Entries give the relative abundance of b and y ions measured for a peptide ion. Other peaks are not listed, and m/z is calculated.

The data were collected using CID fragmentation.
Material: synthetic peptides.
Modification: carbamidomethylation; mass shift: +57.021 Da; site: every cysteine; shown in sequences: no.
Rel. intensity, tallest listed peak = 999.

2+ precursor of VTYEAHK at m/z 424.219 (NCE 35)
147.113:40 (y1)
201.123:291 (b2)
242.629:12 (y4++)
284.172:20 (y2)
324.161:140 (y5++)
351.166:17 (b6++)
355.209:53 (y3)
364.187:10 (b3)
374.685:247 (y6++)
484.251:108 (y4)
493.229:15 (b4)
564.266:11 (b5)
647.315:999 (y5)
701.325:103 (b6)
748.362:202 (y6)

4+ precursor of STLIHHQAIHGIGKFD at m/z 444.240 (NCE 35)
134.045:1 (y1)
189.087:39 (b2)
205.108:1 (y3++)
230.462:1 (b6+++)
276.661:1 (b5++)
281.113:10 (y2)
290.160:3 (y5++)
296.164:2 (y8+++)
302.171:7 (b3)
318.671:8 (y6++)
345.190:9 (b6++)
362.529:10 (y10+++)
380.209:14 (b10+++)
387.201:16 (y7++)
399.216:10 (b11+++)
408.216:75 (y11+++)
409.208:8 (y3)
409.219:8 (b7++)
415.255:16 (b4)
436.911:7 (b12+++)
443.743:1 (y8++)
444.738:1 (b8++)
453.902:86 (y12+++)
455.918:1 (b13+++)
466.230:30 (y4)
479.261:10 (y9++)
491.597:226 (y13+++)
498.616:3 (b14+++)
501.280:4 (b9++)
529.291:999 (y14+++)
543.291:20 (y10++)
547.639:4 (b15+++)
552.314:6 (b5)
562.974:104 (y15+++)
569.809:12 (b10++)
579.314:6 (y5)
598.320:7 (b11++)
611.820:46 (y11++)
636.335:30 (y6)
654.862:1 (b12++)
680.349:15 (y12++)
683.373:1 (b13++)
689.373:3 (b6)
736.891:2 (y13++)
773.394:3 (y7)
817.432:1 (b7)
888.469:1 (b8)
957.515:1 (y9)
1001.553:1 (b9)

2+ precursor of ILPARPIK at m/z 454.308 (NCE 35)
147.113:15 (y1)
227.175:247 (b2)
257.179:1 (y4++)
276.187:1 (b5++)
292.698:1 (y5++)
324.228:3 (b3)
324.713:3 (b6++)
357.250:18 (y3)
381.255:1 (b7++)
395.265:3 (b4)
397.766:131 (y7++)
513.351:20 (y4)
551.366:13 (b5)
584.388:41 (y5)
648.419:2 (b6)
681.441:999 (y6)
761.503:26 (b7)
794.525:7 (y7)

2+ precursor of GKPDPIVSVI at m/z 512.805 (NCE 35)
186.124:290 (b2)
231.170:122 (y2)
283.176:23 (b3)
318.202:226 (y3)
354.208:61 (b7++)
398.203:314 (b4)
417.271:113 (y4)
447.258:856 (b9++)
484.295:37 (y9++)
495.256:251 (b5)
530.355:3 (y5)
608.340:181 (b6)
627.408:149 (y6)
707.409:802 (b7)
742.435:3 (y7)
794.441:394 (b8)
839.487:536 (y8)
893.509:999 (b9)

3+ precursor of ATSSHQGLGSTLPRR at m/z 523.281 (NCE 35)
166.114:4 (y2++)
173.092:42 (b2)
175.119:31 (y1)
214.640:27 (y3++)
260.124:5 (b3)
271.182:8 (y4++)
321.706:19 (y5++)
331.220:8 (y2)
347.156:6 (b4)
365.222:14 (y6++)
391.693:9 (b8++)
393.733:94 (y7++)
420.204:6 (b9++)
428.273:124 (y3)
450.275:69 (y8++)
463.720:11 (b10++)
478.785:332 (y9++)
484.215:60 (b5)
514.244:312 (b11++)
541.357:15 (y4)
542.815:391 (y10++)
570.786:14 (b12++)
611.344:464 (y11++)
612.274:126 (b6)
619.312:12 (b13++)
642.405:28 (y5)
654.860:397 (y12++)
669.295:8 (b7)
697.363:85 (b14++)
698.376:999 (y13++)
729.437:7 (y6)
748.900:67 (y14++)
782.379:24 (b8)
786.458:15 (y7)
839.401:14 (b9)
899.542:21 (y8)
926.433:3 (b10)
956.564:7 (y9)
1027.480:11 (b11)
1140.564:7 (b12)
1221.681:1 (y11)

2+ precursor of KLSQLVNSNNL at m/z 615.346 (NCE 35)
242.186:41 (b2)
246.145:59 (y2)
329.218:43 (b3)
335.218:1 (b6++)
360.188:35 (y3)
392.240:1 (b7++)
435.756:4 (b8++)
447.220:108 (y4)
457.277:83 (b4)
492.777:32 (b9++)
549.799:909 (b10++)
561.263:597 (y5)
570.361:232 (b5)
660.331:148 (y6)
669.429:999 (b6)
773.415:97 (y7)
783.472:246 (b7)
870.504:81 (b8)
901.474:43 (y8)
984.547:164 (b9)
988.506:158 (y9)
1098.590:16 (b10)
1101.590:12 (y10)

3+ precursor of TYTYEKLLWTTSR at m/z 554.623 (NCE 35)
175.119:6 (y1)
182.103:1 (y3++)
232.627:6 (y4++)
262.151:11 (y2)
265.118:119 (b2)
325.666:59 (y5++)
363.199:45 (y3)
366.166:18 (b3)
382.208:12 (y6++)
438.751:7 (y7++)
450.229:12 (b7++)
464.246:107 (y4)
502.798:16 (y8++)
506.771:56 (b8++)
529.229:12 (b4)
567.319:38 (y9++)
599.811:18 (b9++)
648.851:139 (y10++)
650.326:169 (y5)
650.335:169 (b10++)
658.272:12 (b5)
699.375:999 (y11++)
700.858:263 (b11++)
744.374:4 (b12++)
763.410:10 (y6)
780.906:7 (y12++)
786.367:7 (b6)
876.494:4 (y7)
899.451:21 (b7)
1004.589:1 (y8)
1012.535:21 (b8)
1133.631:1 (y9)
1198.614:2 (b9)

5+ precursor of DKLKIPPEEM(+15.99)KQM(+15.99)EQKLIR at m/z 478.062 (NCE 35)
162.441:3 (b4+++)
175.119:132 (y1)
177.132:7 (y4+++)
179.110:5 (b3++)
200.136:35 (b5+++)
201.147:130 (y3++)
219.818:20 (y5+++)
232.487:60 (b6+++)
243.158:64 (b4++)
244.129:89 (b2)
262.833:16 (y6+++)
265.195:29 (y4++)
288.203:96 (y2)
299.700:352 (b5++)
329.224:141 (y5++)
348.226:201 (b6++)
350.866:41 (b9+++)
354.531:53 (y8+++)
357.213:141 (b3)
393.745:82 (y6++)
397.229:54 (y9+++)
401.287:135 (y3)
442.576:358 (b11+++)
446.241:657 (y10+++)
485.262:231 (b12+++)
485.308:231 (b4)
489.255:167 (y11+++)
525.795:334 (b9++)
531.292:232 (y8++)
532.269:369 (y12+++)
534.274:146 (b13+++)
564.620:999 (y13+++)
577.288:477 (b14+++)
595.340:151 (y9++)
598.392:565 (b5)
599.313:323 (b10++)
619.974:78 (b15+++)
634.666:308 (y15+++)
657.441:83 (y5)
662.673:104 (b16+++)
663.360:90 (b11++)
668.857:104 (y10++)
677.364:37 (y16+++)
695.445:33 (b6)
700.367:35 (b17+++)
727.390:24 (b12++)
733.379:60 (y11++)
738.062:23 (b18+++)
786.483:26 (y6)
792.498:8 (b7)
846.426:54 (y13++)
865.429:2 (b14++)
921.540:11 (b8)
929.458:9 (b15++)
933.519:3 (y7)
951.495:1 (y15++)
1050.583:6 (b9)
1061.577:2 (y8)
1197.618:4 (b10)

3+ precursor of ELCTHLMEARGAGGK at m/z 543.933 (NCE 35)
195.111:8 (y5++)
204.134:6 (y2)
243.134:66 (b2)
261.156:10 (y3)
273.161:6 (y6++)
308.680:564 (y7++)
321.139:7 (b5++)
332.193:17 (y4)
373.201:49 (y8++)
389.214:40 (y5)
403.165:14 (b3)
438.721:145 (y9++)
443.202:163 (b7++)
495.263:335 (y10++)
504.212:24 (b4)
507.723:128 (b8++)
543.241:5 (b9++)
563.793:131 (y11++)
614.317:329 (y12++)
616.353:29 (y7)
641.271:67 (b5)
649.803:22 (b11++)
685.321:86 (b12++)
694.332:999 (y13++)
713.832:37 (b13++)
742.343:155 (b14++)
745.395:11 (y8)
750.874:56 (y14++)
754.355:22 (b6)
876.436:18 (y9)
885.396:20 (b7)
989.520:4 (y10)
1014.438:58 (b8)